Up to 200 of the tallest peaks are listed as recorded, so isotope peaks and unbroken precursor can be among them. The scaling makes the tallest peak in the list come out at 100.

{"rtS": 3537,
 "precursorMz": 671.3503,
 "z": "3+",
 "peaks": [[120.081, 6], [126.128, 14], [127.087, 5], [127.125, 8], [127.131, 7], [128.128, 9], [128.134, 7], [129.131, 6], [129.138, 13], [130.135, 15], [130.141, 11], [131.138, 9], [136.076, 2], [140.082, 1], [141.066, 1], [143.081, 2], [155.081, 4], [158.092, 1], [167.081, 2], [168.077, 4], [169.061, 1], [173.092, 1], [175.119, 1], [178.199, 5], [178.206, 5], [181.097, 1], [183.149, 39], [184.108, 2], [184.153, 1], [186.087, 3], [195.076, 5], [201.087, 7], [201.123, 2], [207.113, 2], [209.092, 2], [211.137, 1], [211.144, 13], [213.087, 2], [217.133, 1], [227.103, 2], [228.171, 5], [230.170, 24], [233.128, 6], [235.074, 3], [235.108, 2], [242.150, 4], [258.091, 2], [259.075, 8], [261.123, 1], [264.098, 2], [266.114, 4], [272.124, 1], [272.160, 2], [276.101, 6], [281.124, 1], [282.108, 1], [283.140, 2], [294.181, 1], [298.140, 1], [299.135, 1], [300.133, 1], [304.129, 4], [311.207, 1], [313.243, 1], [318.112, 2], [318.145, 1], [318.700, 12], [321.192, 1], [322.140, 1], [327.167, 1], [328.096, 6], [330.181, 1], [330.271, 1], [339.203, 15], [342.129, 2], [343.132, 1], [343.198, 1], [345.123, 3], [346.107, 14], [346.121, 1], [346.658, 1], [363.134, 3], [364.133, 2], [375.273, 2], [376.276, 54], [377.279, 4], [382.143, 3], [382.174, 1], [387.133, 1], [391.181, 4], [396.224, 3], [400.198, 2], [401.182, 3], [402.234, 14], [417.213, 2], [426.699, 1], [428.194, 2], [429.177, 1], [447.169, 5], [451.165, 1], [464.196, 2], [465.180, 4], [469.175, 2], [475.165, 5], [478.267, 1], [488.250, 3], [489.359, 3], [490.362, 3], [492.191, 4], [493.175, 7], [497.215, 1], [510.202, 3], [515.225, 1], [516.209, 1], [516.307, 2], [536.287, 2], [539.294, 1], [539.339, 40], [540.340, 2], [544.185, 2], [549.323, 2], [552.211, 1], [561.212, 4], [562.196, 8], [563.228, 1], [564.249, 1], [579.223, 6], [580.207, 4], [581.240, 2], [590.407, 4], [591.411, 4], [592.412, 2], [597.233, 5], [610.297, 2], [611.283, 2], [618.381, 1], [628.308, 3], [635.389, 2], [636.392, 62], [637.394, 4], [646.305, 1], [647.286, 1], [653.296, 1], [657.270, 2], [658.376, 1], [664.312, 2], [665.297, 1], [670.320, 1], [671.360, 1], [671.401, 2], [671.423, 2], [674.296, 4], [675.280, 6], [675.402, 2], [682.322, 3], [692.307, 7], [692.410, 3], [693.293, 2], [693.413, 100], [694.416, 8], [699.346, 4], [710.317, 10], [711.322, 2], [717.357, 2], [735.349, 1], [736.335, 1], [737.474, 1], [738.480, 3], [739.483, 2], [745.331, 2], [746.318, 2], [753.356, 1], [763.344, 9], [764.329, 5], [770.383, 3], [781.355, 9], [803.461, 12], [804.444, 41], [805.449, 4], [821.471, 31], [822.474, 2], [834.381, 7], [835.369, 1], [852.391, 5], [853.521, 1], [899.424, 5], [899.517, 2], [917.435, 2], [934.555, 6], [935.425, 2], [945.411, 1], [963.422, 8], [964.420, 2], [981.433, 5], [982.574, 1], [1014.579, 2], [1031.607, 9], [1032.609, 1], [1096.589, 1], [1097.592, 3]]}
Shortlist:
1) QM[Oxidation]SFSLAAEPIQGPYK[TMT6plex] [99%]
Modifications: oxidation on M2 and a TMT 6/10/11-plex tag on K16
Formula: C88[13C]4H143N20[15N]O27S
Calculated mass: 2011.0288 Da
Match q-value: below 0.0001
Residues whose order the peaks leave open: Q1-M2
Fragment assignments:
* 120.081 = imm F
* 126.128 = tag reporter
* 127.087 = int GP-CO
* 127.125 = tag reporter
* 127.131 = tag reporter
* 128.128 = tag reporter
* 128.134 = tag reporter
* 129.131 = tag reporter
* 129.138 = tag reporter
* 130.135 = tag reporter
* 130.141 = tag reporter
* 131.138 = tag reporter
* 136.076 = imm Y
* 143.081 = int AA
* 155.081 = int GP
* 158.092 = int QG-CO
* 173.092 = int AE-CO
* 183.149 = int PI-CO
* 184.153 = int PI-CO M+1
* 186.087 = int QG
* 201.087 = int AE
* 201.123 = int SL
* 207.113 = int SF-CO
* 209.092 = int EP-H2O
* 211.144 = int PI
* 227.103 = int EP
* 230.170 = cleaved tag
* 233.128 = int PY-CO
* 235.074 = int M[Oxidation]S
* 235.108 = int SF
* 242.150 = int IQ
* 258.091 = b2-H2O
* 259.075 = b2-NH3
* 261.123 = int PY
* 272.124 = int AAE
* 272.160 = int SLA
* 276.101 = b2
* 283.140 = int QGP
* 298.140 = int AEP
* 299.135 = b3-CH4SO
* 304.129 = int SFS-H2O
* 318.145 = int GPY
* 318.700 = y3++
* 322.140 = int SFS
* 339.203 = int PIQ
* 343.198 = int SLAA
* 345.123 = b3-H2O
* 346.107 = b3-NH3
* 363.134 = b3
* 364.133 = int M[Oxidation]SF-H2O
* 376.276 = y1
* 377.279 = y1 M+1
* 382.143 = int M[Oxidation]SF
* 396.224 = int PIQG
* 469.175 = int M[Oxidation]SFS
* 492.191 = b4-H2O
* 493.175 = b4-NH3
* 510.202 = b4
* 516.307 = y7++
* 539.339 = y2
* 540.340 = y2 M+1
* 579.223 = b5-H2O
* 580.207 = b5-NH3
* 597.233 = b5
* 618.381 = y3-H2O
* 636.392 = y3
* 637.394 = y3 M+1
* 675.402 = y4-H2O
* 682.322 = a6
* 692.307 = b6-H2O
* 693.293 = b6-NH3
* 693.413 = y4
* 694.416 = y4 M+1
* 710.317 = b6
* 711.322 = b6 M+1
* 717.357 = b7-CH4SO
* 753.356 = a7
* 763.344 = b7-H2O
* 764.329 = b7-NH3
* 781.355 = b7
* 804.444 = y5-NH3
* 805.449 = y5-NH3 M+1
* 821.471 = y5
* 822.474 = y5 M+1
* 834.381 = b8-H2O
* 835.369 = b8-NH3
* 852.391 = b8
* 917.435 = b9-CH4SO
* 934.555 = y6
* 963.422 = b9-H2O
* 964.420 = b9-H2O M+1
* 981.433 = b9
* 1014.579 = y7-NH3
* 1031.607 = y7
* 1032.609 = y7 M+1

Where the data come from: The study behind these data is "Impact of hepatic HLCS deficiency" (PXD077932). The sample material stems from Mus musculus. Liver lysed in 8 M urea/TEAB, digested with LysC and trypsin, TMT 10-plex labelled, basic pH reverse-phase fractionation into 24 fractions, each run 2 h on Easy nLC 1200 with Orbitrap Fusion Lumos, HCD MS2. Sample details: run type: fraction series; material: liver; genotype: Hlcs floxed; time: 24 h fasted; tmt mix: eGFP-injected control and iCre-injected Hlcs liver knockout; fraction: 15. The protease used was trypsin. The peptide ions were fragmented by HCD; the mass spectrometer was Orbitrap Fusion Lumos.